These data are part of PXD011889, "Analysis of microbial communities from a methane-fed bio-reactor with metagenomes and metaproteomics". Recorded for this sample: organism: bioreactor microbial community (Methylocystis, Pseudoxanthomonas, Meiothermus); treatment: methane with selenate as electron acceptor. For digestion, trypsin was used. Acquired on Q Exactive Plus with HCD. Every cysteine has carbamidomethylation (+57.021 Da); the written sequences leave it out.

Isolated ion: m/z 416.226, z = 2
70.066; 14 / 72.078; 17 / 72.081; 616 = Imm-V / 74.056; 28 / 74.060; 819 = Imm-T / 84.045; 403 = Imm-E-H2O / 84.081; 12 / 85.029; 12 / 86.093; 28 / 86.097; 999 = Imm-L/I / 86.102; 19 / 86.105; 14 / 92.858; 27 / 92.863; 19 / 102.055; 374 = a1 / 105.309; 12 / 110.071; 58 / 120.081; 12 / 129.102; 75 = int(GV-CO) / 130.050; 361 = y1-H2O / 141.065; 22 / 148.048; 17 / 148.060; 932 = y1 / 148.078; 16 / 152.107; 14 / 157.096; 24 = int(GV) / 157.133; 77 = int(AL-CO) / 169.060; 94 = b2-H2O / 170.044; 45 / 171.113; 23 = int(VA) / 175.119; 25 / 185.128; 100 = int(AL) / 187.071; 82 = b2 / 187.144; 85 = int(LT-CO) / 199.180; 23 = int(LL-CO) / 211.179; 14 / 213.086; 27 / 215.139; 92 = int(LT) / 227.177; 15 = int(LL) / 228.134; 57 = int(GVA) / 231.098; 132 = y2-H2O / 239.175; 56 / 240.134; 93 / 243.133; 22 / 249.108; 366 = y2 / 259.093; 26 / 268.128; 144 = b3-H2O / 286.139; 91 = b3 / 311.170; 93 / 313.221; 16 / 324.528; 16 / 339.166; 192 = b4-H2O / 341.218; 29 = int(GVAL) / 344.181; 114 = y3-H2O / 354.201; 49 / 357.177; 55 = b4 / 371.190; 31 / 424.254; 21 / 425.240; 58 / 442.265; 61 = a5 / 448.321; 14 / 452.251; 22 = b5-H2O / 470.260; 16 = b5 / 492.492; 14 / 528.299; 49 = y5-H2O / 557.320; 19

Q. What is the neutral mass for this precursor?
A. It comes to 830.437 Da, via (m/z − 1.00728) × 2.

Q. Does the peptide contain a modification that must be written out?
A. No, none to report.

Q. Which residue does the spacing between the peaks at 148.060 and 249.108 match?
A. Here the gap is 101.048, a match for threonine (T) with its residue mass of 101.048.

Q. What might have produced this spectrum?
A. EGVALLTE [98%]

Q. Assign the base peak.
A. At m/z 86.097 the ion is Imm-L/I, which denotes the immonium ion of leucine or isoleucine.

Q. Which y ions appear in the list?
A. y1 and y2.